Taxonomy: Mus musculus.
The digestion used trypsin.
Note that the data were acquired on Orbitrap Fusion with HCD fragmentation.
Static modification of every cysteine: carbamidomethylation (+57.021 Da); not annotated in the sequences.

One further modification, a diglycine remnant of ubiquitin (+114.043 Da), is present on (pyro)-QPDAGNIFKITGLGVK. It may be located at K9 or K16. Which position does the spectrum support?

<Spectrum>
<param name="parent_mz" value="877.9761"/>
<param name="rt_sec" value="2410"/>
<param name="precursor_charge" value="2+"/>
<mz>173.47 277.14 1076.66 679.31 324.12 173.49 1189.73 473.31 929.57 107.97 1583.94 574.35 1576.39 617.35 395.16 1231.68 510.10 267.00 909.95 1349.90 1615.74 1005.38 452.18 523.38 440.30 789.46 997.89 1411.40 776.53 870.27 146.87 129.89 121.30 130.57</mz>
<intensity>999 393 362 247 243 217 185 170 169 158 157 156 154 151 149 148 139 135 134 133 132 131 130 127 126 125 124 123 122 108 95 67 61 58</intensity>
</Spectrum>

The modification is on K9: (pyro)-QPDAGNIFK(gg)ITGLGVK. The ion evidence from y5 at 473.31 and y6 at 574.35 matches a modified K9 and not a modification on K16.

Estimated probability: 99%
Identified fragments: 473.31 y5; 574.35 y6; 929.57 y8; 1076.66 y9; 1189.73 y10; 324.12 b3; 395.16 b4; 452.18 b5; 679.31 b7